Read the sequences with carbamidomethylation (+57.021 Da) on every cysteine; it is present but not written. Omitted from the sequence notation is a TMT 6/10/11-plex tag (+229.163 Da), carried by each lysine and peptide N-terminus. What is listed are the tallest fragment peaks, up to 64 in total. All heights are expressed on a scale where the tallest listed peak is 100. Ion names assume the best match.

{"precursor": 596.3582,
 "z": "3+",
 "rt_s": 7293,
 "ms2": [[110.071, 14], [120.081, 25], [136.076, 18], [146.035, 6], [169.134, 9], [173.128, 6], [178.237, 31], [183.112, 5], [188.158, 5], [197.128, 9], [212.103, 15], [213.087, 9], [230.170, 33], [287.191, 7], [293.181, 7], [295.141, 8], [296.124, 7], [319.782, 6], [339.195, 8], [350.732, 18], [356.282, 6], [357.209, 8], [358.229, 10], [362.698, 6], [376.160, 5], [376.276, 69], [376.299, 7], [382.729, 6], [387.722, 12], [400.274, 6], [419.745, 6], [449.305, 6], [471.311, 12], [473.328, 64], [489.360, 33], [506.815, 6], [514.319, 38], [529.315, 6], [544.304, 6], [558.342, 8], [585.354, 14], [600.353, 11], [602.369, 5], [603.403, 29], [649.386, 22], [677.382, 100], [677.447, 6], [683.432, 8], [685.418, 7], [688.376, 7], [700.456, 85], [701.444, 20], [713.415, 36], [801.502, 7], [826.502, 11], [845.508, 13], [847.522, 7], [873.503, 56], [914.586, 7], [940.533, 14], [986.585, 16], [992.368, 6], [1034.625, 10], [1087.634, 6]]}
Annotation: y1+ +K 376.276, y2+ +P 473.328, y4+ +NL 700.456, y4++ 350.732, y5+ +F 847.522, b1+ +Q 358.229, b2+ +L 471.311, b3+ +N 585.354, b4+ +Q 713.415, b5+ +I 826.502, b6+ +N 940.533, y4-NH3+ 683.432, y7-NH3++ 529.315, a4+ 685.418, internal-NFN 376.160, immonium F 120.081, tag ion 230.170
Possible identities:
#1 QLNQINFNLPK [0.99]
PTMs: only the fixed ones; Monoisotopic mass: 1786.0507 Da; Precursor error: +1.2 ppm; Explained intensity: 40%; Species: Felis catus; Measured neutral mass: 1786.053 Da; Residues the ladder does not order: N8-L9

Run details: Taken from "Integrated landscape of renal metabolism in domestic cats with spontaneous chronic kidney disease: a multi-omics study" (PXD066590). The origin of the sample is Felis catus. Sample details: material: kidney medulla. Enzymatic digestion was performed using trypsin. Measured on Orbitrap Fusion Lumos.